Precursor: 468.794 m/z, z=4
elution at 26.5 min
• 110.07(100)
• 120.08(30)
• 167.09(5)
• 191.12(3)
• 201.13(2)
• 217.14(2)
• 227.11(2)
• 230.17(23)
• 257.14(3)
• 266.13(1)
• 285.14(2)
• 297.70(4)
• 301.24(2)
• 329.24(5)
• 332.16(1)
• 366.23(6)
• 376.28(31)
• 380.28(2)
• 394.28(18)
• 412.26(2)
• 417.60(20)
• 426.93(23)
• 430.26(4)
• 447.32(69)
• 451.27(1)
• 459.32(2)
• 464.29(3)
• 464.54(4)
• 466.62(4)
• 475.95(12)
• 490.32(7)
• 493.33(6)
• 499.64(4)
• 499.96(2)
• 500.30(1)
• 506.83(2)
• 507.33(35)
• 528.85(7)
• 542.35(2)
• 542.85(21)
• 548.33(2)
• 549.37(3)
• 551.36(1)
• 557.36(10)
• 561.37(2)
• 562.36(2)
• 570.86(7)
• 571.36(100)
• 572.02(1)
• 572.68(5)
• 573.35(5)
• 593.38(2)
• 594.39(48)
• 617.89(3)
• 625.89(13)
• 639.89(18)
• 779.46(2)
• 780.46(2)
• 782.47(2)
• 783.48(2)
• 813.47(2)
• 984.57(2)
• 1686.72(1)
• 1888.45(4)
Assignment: [TMT6plex]-VTK[TMT6plex]PEAGHFAK[TMT6plex]
ID confidence: secure
Modified residues: a TMT 6/10/11-plex tag on the N-terminus, a TMT 6/10/11-plex tag on K3 and a TMT 6/10/11-plex tag on K11; Formula: C78[13C]12H145N18[15N]3O21; Calculated monoisotopic mass: 1871.1238 Da; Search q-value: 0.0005; Observed mass: 1871.147 Da
Annotation: immonium H (110.07); immonium F (120.08); int(PE) (227.11); tag ion (230.17); int(HF-CO) (257.14); int(AGH) (266.13); int(HF) (285.14); y3^2+ (297.70); a1 (301.24); b1 (329.24); y4^2+ (366.23); y1 (376.28); b3^2+ (394.28); b8^3+ (426.93); y6^2+ (430.26); y2 (447.32); p-H2O^4+ (464.29); p-H2O^4+ 13C (464.54); b9^3+ (475.95); b10^3+ (499.64); b5^2+ (507.33); b6^2+ (542.85); b7^2+ (571.36); y3 (594.39); b8^2+ (639.89)

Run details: Enzyme used for proteolysis: trypsin. Fragmentation = HCD.